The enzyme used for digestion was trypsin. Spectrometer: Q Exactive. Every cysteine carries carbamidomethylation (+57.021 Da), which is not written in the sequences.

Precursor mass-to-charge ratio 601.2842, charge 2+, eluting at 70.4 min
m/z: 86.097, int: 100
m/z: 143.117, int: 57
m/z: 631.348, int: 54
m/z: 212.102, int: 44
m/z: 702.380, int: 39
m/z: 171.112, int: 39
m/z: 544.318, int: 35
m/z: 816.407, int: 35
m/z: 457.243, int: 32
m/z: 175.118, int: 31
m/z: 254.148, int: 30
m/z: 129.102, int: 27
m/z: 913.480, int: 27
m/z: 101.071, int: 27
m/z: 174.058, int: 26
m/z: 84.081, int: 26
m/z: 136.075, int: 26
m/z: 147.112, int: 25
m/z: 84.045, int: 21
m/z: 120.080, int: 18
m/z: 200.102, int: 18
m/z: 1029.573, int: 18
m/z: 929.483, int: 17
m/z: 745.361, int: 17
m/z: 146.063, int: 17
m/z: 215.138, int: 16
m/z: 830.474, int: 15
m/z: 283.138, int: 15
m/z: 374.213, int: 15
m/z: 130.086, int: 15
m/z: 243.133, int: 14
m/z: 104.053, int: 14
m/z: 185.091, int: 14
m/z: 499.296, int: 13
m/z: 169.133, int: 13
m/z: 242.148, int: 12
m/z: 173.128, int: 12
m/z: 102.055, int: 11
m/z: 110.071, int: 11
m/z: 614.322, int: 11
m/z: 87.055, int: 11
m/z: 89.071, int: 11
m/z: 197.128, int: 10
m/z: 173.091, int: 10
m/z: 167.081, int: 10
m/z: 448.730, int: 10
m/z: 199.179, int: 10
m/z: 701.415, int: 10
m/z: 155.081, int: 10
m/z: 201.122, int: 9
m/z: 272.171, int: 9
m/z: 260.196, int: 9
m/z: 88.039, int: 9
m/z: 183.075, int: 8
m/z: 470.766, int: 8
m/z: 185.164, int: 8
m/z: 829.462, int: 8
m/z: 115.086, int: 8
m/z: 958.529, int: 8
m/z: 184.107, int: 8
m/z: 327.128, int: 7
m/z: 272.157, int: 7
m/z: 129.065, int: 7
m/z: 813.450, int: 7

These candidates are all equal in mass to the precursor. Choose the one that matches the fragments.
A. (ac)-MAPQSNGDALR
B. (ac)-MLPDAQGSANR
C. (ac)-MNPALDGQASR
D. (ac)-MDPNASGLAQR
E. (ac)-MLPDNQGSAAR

Which one? D, (ac)-MDPNASGLAQR.

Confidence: 0.99
Ions assigned: 84.05 [Q-NH3 immonium], 86.10 [L/I immonium], 87.06 [N immonium], 88.04 [D immonium], 101.07 [Q immonium], 104.05 [M immonium], 146.06 [a1], 174.06 [b1], 175.12 [y1], 242.15 [internal-GLA], 283.14 [internal-PNA], 327.13 [internal-DPN], 374.21 [y3], 448.73 [y9-NH3++], 457.24 [y9++], 544.32 [y5], 614.32 [y6-NH3], 631.35 [y6], 702.38 [y7], 913.48 [y9]